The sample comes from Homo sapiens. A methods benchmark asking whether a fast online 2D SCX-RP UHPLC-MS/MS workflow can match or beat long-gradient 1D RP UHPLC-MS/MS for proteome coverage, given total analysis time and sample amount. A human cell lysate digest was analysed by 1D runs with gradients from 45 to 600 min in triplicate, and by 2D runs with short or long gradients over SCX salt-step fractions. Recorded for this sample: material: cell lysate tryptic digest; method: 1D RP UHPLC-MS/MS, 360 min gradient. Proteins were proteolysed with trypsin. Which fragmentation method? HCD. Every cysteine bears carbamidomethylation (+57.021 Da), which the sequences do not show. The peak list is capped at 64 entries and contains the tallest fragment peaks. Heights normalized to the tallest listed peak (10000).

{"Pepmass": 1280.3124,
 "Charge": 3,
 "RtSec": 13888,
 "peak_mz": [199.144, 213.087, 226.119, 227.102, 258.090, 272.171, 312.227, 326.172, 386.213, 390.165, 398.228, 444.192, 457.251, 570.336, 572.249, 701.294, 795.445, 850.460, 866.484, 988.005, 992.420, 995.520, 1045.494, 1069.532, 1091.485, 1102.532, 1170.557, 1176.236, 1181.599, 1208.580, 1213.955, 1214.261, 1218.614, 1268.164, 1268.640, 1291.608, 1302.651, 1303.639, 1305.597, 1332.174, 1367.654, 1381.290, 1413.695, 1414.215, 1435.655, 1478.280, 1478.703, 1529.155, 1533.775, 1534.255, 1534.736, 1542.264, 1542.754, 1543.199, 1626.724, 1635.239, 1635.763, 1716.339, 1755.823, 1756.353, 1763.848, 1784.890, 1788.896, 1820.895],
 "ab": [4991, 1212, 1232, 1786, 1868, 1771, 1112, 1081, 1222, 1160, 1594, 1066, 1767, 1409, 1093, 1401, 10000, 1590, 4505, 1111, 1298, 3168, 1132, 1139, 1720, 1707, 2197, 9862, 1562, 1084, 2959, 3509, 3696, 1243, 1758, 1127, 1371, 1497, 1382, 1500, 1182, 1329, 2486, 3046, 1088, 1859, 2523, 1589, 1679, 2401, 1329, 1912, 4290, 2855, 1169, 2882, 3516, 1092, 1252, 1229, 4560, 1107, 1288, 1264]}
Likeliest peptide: VVLPCSVQEYQVGQLYSVAEASKNETGGGEGIEVLK isolated at M+1
Estimated confidence: fairly confident, 90%
Intensity explained: 36%
Backbone bonds with an ion: 11 of 35
Taxon: Homo sapiens
Neutral mass: 3837.915 Da (M+1 peak)
Peak assignments: 1302.651 is y13; 1788.896 is y18; 988.005 is y20(2+); 1069.532 is y21(2+); 1218.614 is y24(2+); 1268.164 is y25(2+); 1332.174 is y26(2+); 1413.695 is y27(2+); 1542.264 is y29(2+); 1763.848 is y33(2+); 1176.236 is y33(3+); 199.144 is b2; 312.227 is b3; 1303.639 is b11; 1268.640 is b23(2+); 1181.599 is y23-NH3(2+); 444.192 is internal PCSV; 572.249 is internal PCSVQ; 701.294 is internal PCSVQE; 1542.754 is y29(2+) isotope